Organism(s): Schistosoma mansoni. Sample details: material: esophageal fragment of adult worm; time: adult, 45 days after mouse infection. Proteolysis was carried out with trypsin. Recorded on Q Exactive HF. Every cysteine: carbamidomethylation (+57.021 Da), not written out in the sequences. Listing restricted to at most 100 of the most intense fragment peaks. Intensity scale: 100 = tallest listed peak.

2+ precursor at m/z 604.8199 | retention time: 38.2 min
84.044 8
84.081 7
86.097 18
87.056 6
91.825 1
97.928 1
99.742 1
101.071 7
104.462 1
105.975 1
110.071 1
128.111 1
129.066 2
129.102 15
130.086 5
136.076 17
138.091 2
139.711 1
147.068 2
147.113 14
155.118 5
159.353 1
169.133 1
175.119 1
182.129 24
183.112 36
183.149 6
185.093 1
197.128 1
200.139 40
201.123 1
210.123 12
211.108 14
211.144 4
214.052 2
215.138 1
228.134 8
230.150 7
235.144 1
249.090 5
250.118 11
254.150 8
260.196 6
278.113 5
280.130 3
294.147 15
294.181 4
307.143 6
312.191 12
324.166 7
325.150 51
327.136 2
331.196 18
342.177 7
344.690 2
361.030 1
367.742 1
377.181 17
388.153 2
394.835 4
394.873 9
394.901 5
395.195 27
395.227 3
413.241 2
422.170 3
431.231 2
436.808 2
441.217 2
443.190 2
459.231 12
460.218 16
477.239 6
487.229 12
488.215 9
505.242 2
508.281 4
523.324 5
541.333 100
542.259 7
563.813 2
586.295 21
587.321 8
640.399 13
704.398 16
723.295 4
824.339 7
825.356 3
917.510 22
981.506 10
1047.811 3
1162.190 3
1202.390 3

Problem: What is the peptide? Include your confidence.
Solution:
1. QVNYVPITM[Oxidation]K (confident)

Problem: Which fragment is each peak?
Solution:
ion	m/z
y5-CH4SO	541.333
b3-NH3	325.150
a2	200.139
y3	395.195
y8-CH4SO	917.510
b5-H2O	586.295
y3-CH4SO	331.196
imm L/I	86.097
imm Y	136.076
y3-H2O	377.181
y6	704.398
y1-H2O	129.102
y2	294.147
y1	147.113
b2-NH3	211.108
y6-CH4SO	640.399
b4-H2O	487.229
b2-H2O	210.123
int PIT	312.191
int NY-CO	250.118
y8	981.506
b4-NH3	488.215
y5-H2O	587.321
b2	228.134
imm Q-NH3	84.044
a1	101.071
y2-CH4SO	230.150
b3-H2O	324.166
imm K-NH3	84.081
b3	342.177
imm N	87.056
int PI-CO	183.149
int NY	278.113
int TM[Oxidation]	249.090
y1-NH3	130.086
int PI	211.144
int PIT-H2O	294.181
y4	508.281
b4	505.242
int IT	215.138
int VP-CO	169.133
int VP	197.128

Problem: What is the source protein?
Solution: 200-kDa GPI-anchored surface glycoprotein (A0A3Q0KCT5), residues 1029 to 1038 (shared; other genes: 1).

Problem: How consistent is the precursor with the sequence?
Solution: The error is -1.5 ppm relative to the theoretical m/z of 604.8208.

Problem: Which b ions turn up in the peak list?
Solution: b2, b3 and b4.